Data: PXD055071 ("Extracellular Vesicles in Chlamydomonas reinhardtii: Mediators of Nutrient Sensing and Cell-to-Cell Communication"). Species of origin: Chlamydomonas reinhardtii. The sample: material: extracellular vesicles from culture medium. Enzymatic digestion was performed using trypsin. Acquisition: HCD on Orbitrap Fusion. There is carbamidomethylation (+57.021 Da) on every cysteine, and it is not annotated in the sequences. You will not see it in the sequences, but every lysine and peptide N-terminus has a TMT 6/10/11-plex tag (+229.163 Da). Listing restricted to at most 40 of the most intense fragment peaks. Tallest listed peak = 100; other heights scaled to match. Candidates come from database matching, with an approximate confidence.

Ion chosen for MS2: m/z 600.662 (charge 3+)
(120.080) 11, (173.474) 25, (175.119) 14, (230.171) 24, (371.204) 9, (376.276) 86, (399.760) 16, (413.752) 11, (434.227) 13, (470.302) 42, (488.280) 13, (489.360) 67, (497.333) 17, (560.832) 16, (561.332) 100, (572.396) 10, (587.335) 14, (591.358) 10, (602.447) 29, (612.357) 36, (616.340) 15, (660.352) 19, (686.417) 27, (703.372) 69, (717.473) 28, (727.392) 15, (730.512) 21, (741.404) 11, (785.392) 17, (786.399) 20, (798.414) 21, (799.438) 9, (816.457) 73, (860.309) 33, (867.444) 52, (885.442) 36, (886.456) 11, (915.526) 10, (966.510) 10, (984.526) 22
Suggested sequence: APVDEGSVLSQALER (prob. 0.99)
PTMs: only the fixed ones | Elemental formula: C74[13C]4H131N20[15N]O27 | Calculated mass: 1798.9628 Da | Matched intensity: 40% | Bonds covered: 10 of 14 | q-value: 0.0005 | Organism: Chlamydomonas reinhardtii | Residues the ladder does not order: A1-V3, A12-E14
Peak annotations:
(120.080) 11 (unassigned), (173.474) 25 (unassigned), (175.119) 14 (y1+), (230.171) 24 (intact tag), (371.204) 9 (unassigned), (376.276) 86 (unassigned), (399.760) 16 (unassigned), (413.752) 11 (unassigned), (434.227) 13 (unassigned), (470.302) 42 (unassigned), (488.280) 13 (y4+), (489.360) 67 (unassigned), (497.333) 17 (b3+), (560.832) 16 (unassigned), (561.332) 100 (unassigned), (572.396) 10 (unassigned), (587.335) 14 (unassigned), (591.358) 10 (unassigned), (602.447) 29 (unassigned), (612.357) 36 (b4+), (616.340) 15 (y5+), (660.352) 19 (unassigned), (686.417) 27 (unassigned), (703.372) 69 (y6+), (717.473) 28 (unassigned), (727.392) 15 (unassigned), (730.512) 21 (unassigned), (741.404) 11 (b5+), (785.392) 17 (unassigned), (786.399) 20 (unassigned), (798.414) 21 (b6+), (799.438) 9 (y7-NH3+), (816.457) 73 (y7+), (860.309) 33 (unassigned), (867.444) 52 (b7-H2O+), (885.442) 36 (b7+), (886.456) 11 (unassigned), (915.526) 10 (y8+), (966.510) 10 (b8-H2O+), (984.526) 22 (b8+)